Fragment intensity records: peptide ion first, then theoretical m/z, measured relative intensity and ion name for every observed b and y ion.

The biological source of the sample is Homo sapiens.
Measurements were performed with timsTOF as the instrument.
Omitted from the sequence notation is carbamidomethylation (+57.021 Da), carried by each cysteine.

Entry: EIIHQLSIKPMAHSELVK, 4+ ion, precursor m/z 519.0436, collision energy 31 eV
* 311.171 -> 214 <b5++>
* 356.218 -> 632 <b3>
* 356.703 -> 1000 <y6++>
* 457.742 -> 778 <y8++>
* 488.308 -> 573 <y4>
* 506.268 -> 837 <y9++>
* 570.316 -> 812 <y10++>
* 575.340 -> 299 <y5>
* 580.345 -> 325 <b10++>
* 734.420 -> 692 <b6>
* 783.436 -> 461 <y7>
* 821.452 -> 273 <b7>
* 914.493 -> 444 <b16++>
* 1011.529 -> 957 <y9>
* 1139.624 -> 598 <y10>

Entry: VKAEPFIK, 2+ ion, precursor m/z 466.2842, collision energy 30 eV
* 260.197 -> 248 <y2>
* 407.265 -> 182 <y3>
* 428.250 -> 147 <b4>
* 504.318 -> 1000 <y4>
* 633.361 -> 254 <y5>
* 672.372 -> 229 <b6>
* 704.398 -> 662 <y6>
* 832.493 -> 367 <y7>

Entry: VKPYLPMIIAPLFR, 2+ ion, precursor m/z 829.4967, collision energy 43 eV
* 532.324 -> 616 <y4>
* 601.371 -> 237 <b5>
* 603.361 -> 356 <y5>
* 716.445 -> 288 <y6>
* 829.464 -> 424 <b7>
* 829.529 -> 537 <y7>
* 960.570 -> 209 <y8>
* 1057.623 -> 1000 <y9>
* 1430.823 -> 192 <y12>

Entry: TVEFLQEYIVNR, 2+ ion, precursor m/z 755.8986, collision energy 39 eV
* 289.162 -> 329 <y2>
* 330.166 -> 573 <b3>
* 388.230 -> 390 <y3>
* 477.234 -> 314 <b4>
* 501.314 -> 723 <y4>
* 590.318 -> 371 <b5>
* 664.378 -> 939 <y5>
* 718.377 -> 427 <b6>
* 793.420 -> 751 <y6>
* 847.420 -> 268 <b7>
* 921.479 -> 1000 <y7>
* 1034.563 -> 136 <y8>
* 1123.567 -> 47 <b9>
* 1181.631 -> 258 <y9>
* 1310.674 -> 207 <y10>

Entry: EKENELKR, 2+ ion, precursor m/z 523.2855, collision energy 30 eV
* 303.214 -> 504 <y2>
* 416.298 -> 675 <y3>
* 501.230 -> 658 <b4>
* 545.341 -> 530 <y4>
* 630.273 -> 171 <b5>
* 659.383 -> 1000 <y5>
* 788.426 -> 863 <y6>
* 871.452 -> 444 <b7>
* 916.521 -> 359 <y7>

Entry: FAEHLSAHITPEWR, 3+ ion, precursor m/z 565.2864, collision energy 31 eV
* 361.198 -> 898 <y2>
* 447.217 -> 759 <b8++>
* 469.746 -> 927 <y7++>
* 485.214 -> 336 <b4>
* 554.283 -> 431 <b10++>
* 587.294 -> 693 <y4>
* 605.322 -> 372 <y10++>
* 673.852 -> 525 <y11++>
* 688.341 -> 643 <y5>
* 738.373 -> 591 <y12++>
* 756.367 -> 606 <b7>
* 773.892 -> 518 <y13++>
* 801.425 -> 745 <y6>
* 938.484 -> 1000 <y7>
* 1096.553 -> 241 <y9>

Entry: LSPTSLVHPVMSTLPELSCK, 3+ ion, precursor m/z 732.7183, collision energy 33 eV
* 298.176 -> 349 <b3>
* 367.181 -> 1000 <y6++>
* 394.175 -> 612 <y3>
* 399.224 -> 582 <b4>
* 423.723 -> 589 <y7++>
* 516.298 -> 589 <b10++>
* 636.302 -> 542 <y5>
* 675.858 -> 582 <b13++>
* 681.344 -> 558 <y12++>
* 733.355 -> 698 <y6>
* 799.407 -> 582 <y14++>
* 846.439 -> 411 <y7>
* 899.466 -> 582 <y16++>
* 947.487 -> 465 <y8>
* 949.989 -> 496 <y17++>
* 998.516 -> 798 <y18++>
* 1034.519 -> 620 <y9>
* 1042.032 -> 706 <y19++>
* 1165.559 -> 155 <y10>

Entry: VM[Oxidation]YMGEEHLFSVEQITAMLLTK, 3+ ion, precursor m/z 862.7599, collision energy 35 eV
* 361.245 -> 769 <y3>
* 410.174 -> 789 <b3>
* 474.329 -> 452 <y4>
* 509.802 -> 567 <y9++>
* 541.215 -> 250 <b4>
* 605.369 -> 635 <y5>
* 623.857 -> 586 <y11++>
* 670.786 -> 654 <b11++>
* 676.406 -> 769 <y6>
* 777.454 -> 914 <y7>
* 784.842 -> 894 <b13++>
* 856.322 -> 404 <b7>
* 890.538 -> 721 <y8>
* 905.413 -> 539 <b15++>
* 955.937 -> 644 <b16++>
* 991.455 -> 375 <b17++>
* 1023.532 -> 1000 <y18++>
* 1089.053 -> 490 <y19++>
* 1147.639 -> 664 <y10>
* 1170.584 -> 471 <y20++>
* 1244.102 -> 836 <y21++>
* 1246.708 -> 115 <y11>
* 1439.633 -> 385 <b12>
* 1480.808 -> 202 <y13>

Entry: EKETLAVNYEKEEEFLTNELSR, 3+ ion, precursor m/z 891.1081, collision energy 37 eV
* 360.188 -> 394 <y6++>
* 387.187 -> 688 <b3>
* 488.235 -> 402 <b4>
* 490.264 -> 344 <y8++>
* 672.356 -> 434 <b6>
* 717.859 -> 820 <b12++>
* 719.368 -> 328 <y6>
* 747.875 -> 484 <y12++>
* 771.425 -> 574 <b7>
* 782.380 -> 213 <b13++>
* 832.452 -> 344 <y7>
* 846.902 -> 894 <b14++>
* 920.436 -> 295 <b15++>
* 950.950 -> 1000 <y15++>
* 979.521 -> 172 <y8>
* 1036.003 -> 517 <y17++>
* 1143.068 -> 918 <y19++>
* 1177.573 -> 828 <b10>
* 1205.587 -> 172 <b20++>
* 1207.590 -> 303 <y20++>
* 1366.649 -> 90 <y11>

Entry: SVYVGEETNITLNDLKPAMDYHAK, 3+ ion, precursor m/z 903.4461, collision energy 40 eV
* 350.171 -> 473 <b3>
* 449.239 -> 183 <b4>
* 518.272 -> 458 <y4>
* 764.346 -> 229 <b7>
* 865.451 -> 588 <y15++>
* 932.429 -> 145 <y8>
* 972.996 -> 405 <y17++>
* 972.999 -> 641 <b18++>
* 1037.517 -> 893 <y18++>
* 1038.520 -> 802 <b19++>
* 1102.039 -> 580 <y19++>
* 1130.549 -> 1000 <y20++>
* 1180.084 -> 489 <y21++>

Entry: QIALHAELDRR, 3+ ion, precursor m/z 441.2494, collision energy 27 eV
* 242.150 -> 502 <b2>
* 280.169 -> 455 <y4++>
* 331.220 -> 535 <y2>
* 380.209 -> 1000 <y6++>
* 446.247 -> 476 <y3>
* 448.738 -> 679 <y7++>
* 505.281 -> 754 <y8++>
* 540.799 -> 946 <y9++>
* 559.331 -> 369 <y4>
* 597.341 -> 283 <y10++>
* 634.367 -> 300 <b6>
* 688.374 -> 732 <y5>
* 759.411 -> 625 <y6>